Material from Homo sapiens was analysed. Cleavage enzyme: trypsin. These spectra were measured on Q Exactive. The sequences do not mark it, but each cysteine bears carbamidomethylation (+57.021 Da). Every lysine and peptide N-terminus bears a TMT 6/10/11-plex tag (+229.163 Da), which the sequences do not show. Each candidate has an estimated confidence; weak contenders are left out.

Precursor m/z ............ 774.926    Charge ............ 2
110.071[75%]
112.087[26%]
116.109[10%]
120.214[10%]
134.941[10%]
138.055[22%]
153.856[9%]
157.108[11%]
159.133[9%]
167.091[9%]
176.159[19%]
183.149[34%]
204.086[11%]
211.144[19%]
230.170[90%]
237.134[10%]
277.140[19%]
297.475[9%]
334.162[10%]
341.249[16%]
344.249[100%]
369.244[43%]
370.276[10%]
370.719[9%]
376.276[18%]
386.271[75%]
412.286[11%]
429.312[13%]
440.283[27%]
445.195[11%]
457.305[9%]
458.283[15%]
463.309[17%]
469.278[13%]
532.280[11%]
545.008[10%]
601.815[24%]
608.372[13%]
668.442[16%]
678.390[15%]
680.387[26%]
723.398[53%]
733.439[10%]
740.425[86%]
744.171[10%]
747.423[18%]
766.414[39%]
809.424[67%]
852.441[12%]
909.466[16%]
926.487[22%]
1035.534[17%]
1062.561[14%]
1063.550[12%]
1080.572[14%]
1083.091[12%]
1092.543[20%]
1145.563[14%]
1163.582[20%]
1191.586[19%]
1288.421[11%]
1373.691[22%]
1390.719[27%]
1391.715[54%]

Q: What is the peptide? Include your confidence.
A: RAPADEGHRPLT
Reliability: confident, 99%

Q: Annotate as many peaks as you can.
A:
intact tag 230.17
b5 740.43
immonium H 110.07
b1 386.27
y7 809.42
b5-17 723.40
parent-17(2+) 766.41
PL-28 internal 183.15
b2-17 440.28
immonium R-17 112.09
y6 680.39
b9-17(2+) 601.82
b7 926.49
y11 1163.58
y10 1092.54
PL internal 211.14
b7-17 909.47
y11-18 1145.56
y4-17 469.28
a2 429.31
b4-17 608.37
b8 1063.55
b6-17 852.44
b8(2+) 532.28
b2 457.31

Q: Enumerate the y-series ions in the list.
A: y6, y7, y10 and y11.

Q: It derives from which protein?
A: Small integral membrane protein 13 (SMIM13, P0DJ93), residues 80 to 91.

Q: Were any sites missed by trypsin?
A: 1, C-terminal to R1.

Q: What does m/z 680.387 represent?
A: That's y6 at m/z 680.387, in other words the last 6 residues (GHRPLT), charge 1+.